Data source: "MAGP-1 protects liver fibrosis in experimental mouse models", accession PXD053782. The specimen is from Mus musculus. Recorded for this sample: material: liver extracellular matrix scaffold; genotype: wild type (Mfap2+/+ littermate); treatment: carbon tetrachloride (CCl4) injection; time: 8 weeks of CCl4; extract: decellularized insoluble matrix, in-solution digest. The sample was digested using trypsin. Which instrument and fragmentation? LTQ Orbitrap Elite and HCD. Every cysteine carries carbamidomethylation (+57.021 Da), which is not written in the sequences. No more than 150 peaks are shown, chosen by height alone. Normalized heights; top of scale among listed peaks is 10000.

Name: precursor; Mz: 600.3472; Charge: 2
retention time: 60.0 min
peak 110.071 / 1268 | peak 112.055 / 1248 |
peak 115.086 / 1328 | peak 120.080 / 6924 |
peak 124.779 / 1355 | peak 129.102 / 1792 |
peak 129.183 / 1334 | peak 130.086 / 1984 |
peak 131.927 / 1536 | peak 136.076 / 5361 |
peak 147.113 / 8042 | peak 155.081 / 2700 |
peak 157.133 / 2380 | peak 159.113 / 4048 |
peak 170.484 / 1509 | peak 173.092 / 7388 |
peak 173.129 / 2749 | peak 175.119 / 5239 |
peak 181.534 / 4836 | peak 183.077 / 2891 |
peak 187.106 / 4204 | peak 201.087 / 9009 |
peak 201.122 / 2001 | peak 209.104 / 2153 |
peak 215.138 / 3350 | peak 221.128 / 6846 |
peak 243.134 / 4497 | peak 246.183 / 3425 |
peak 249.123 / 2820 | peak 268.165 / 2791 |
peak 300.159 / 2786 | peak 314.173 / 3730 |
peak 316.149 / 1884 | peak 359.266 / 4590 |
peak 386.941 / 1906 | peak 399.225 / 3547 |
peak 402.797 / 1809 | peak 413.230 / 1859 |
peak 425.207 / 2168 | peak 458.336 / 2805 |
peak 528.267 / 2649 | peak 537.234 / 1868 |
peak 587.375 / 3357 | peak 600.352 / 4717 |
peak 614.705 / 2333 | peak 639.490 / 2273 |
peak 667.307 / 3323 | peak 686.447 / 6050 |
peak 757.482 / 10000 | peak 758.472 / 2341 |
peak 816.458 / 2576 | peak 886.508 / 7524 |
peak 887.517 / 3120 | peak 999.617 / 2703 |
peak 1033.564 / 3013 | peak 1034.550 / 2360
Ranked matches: {"EALEAVEVLVK": 0.99}
Calculated mass: 1198.6809 Da
Explained intensity: 50%
Bonds covered: 9 of 10
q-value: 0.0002
Taxon: Mus musculus
Neutral mass: 1198.680 Da
Marked peaks: 147.113 y1, 246.183 y2, 359.266 y3, 458.336 y4, 587.375 y5, 686.447 y6, 757.482 y7, 886.508 y8, 999.617 y9, 201.087 b2, 314.173 b3, 129.102 y1-H2O, 130.086 y1-NH3, 183.077 b2-H2O, 425.207 b4-H2O, 173.092 a2, 600.352 precursor++, 215.138 internal LE-CO, 243.134 internal LE, 399.225 internal AVEV, 887.517 y8 13C